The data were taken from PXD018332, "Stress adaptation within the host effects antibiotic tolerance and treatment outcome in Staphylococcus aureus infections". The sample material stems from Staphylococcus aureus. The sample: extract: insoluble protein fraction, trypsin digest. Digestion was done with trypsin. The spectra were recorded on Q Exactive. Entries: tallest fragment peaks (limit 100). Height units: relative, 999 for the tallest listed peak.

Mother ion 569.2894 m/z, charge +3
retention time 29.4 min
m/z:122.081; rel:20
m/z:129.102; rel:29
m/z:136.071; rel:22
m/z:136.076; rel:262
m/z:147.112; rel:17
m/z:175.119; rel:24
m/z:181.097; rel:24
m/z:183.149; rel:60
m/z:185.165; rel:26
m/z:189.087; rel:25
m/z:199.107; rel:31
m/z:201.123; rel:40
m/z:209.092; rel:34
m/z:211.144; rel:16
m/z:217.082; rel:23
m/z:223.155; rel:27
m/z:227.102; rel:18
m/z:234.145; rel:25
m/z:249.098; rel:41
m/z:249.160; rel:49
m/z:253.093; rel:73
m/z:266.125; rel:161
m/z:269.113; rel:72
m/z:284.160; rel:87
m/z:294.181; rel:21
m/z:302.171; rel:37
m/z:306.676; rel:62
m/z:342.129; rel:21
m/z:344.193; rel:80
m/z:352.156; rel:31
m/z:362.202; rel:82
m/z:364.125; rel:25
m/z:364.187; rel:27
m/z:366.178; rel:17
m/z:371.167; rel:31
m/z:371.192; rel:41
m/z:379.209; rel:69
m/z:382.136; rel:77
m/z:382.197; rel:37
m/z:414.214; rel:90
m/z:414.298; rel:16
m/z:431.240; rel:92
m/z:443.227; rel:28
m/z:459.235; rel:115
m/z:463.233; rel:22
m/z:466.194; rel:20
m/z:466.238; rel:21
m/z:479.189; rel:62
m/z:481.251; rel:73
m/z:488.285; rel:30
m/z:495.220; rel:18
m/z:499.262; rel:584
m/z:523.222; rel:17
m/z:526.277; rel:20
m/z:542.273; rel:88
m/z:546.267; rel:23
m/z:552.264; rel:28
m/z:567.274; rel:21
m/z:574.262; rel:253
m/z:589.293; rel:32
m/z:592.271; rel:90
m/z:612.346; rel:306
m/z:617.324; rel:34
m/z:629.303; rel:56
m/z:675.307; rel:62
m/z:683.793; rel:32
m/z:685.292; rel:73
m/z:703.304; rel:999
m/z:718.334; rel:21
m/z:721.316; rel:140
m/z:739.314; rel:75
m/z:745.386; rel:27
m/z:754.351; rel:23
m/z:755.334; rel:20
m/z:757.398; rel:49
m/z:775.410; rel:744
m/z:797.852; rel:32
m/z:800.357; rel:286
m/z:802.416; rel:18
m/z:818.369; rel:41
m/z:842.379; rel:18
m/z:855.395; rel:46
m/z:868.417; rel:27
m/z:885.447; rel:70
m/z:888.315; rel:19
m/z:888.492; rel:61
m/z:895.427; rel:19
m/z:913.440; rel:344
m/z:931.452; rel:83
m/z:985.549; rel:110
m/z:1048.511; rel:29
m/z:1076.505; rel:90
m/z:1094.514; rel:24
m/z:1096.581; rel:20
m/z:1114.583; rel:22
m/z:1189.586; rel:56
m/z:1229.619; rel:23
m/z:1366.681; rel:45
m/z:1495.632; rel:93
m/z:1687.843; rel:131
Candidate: EPIHDEPIYIHQSK
Certainty: uncertain, 50%
Other contenders: EPIHDEPLYIHQSK, uncertain, 50%
These differ only by I and L, which have the same mass.
Precursor neutral mass: 1704.846 Da
Ion assignments (best match):
129.102,y1-H2O
136.076,immonium Y
147.112,y1
183.149,int PI-CO
199.107,a2
209.092,b2-H2O
211.144,int PI
227.102,b2
234.145,y2
253.093,int HD
266.125,int HQ
306.676,y5++
342.129,int DEP
344.193,y3-H2O
352.156,b6-H2O++
362.202,y3
364.125,int HDE-H2O
366.178,int IHD
379.209,y6-H2O++
382.136,int HDE
414.214,int YIH
459.235,b4-H2O
463.233,int PIHD
466.238,int IHQS
479.189,int HDEP
481.251,y4-H2O
495.220,int IHDE
499.262,y4
526.277,y13+++
542.273,int YIHQ
574.262,b5-H2O
592.271,b5
612.346,y5
703.304,b6-H2O
721.316,b6
757.398,y6-H2O
775.410,y6
800.357,b7-H2O
818.369,b7
888.492,y7
913.440,b8-H2O
931.452,b8
985.549,y8
1076.505,b9-H2O
1094.514,b9
1096.581,y9-H2O
1114.583,y9
1189.586,b10-H2O
1229.619,y10
1366.681,y11